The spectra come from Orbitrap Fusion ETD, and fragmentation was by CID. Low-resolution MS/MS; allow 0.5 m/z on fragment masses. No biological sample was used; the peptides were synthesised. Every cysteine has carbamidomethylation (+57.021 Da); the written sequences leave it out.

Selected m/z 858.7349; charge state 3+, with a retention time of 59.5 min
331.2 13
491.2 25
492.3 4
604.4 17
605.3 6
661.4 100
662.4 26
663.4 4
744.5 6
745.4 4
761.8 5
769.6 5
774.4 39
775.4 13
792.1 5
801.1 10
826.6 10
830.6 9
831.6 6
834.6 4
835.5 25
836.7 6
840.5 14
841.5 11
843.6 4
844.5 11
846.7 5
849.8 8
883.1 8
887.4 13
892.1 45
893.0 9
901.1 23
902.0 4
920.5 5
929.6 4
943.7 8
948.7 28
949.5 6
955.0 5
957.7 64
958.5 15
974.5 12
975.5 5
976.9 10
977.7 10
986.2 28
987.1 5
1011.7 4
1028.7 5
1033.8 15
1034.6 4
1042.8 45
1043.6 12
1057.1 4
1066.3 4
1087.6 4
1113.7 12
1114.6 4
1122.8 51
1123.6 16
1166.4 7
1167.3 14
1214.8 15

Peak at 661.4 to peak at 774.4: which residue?
Gap: 113.0 | Match: leucine or isoleucine (L/I) | Residue mass: 113.1

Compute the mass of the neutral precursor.
Neutral mass = 3 × (m/z − 1.00728) = 2573.183 Da.

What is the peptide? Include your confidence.
MDDDYEAYHSLFLSLLGLCPSK
Match confidence: 99%

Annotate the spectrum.
661.4 y6
957.7 b16^2+
1122.8 b19^2+
1042.8 b18^2+
892.1 b15-H2O^2+
774.4 y7
948.7 b16-H2O^2+
986.2 b17^2+
662.4 y6 isotope
491.2 y4
835.5 b14-H2O^2+
901.1 b15^2+
604.4 y5
1033.8 b18-H2O^2+
1214.8 b21^2+
775.4 y7 isotope
331.2 y3
887.4 y8
974.5 y9
1113.7 b19-H2O^2+
844.5 b14^2+
801.1 b13^2+
744.5 b12^2+
605.3 y5 isotope
975.5 y9 isotope
492.3 y4 isotope
1087.6 y10

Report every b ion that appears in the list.
b12, b13, b14, b15, b16, b17, b18, b19 and b21.

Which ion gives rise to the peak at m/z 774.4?
You are looking at y7 at m/z 774.4, which corresponds to the last 7 residues (LGLCPSK), charge 1+.

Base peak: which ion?
Peak at m/z 661.4, assigned y6: the last 6 residues (GLCPSK), charge 1+.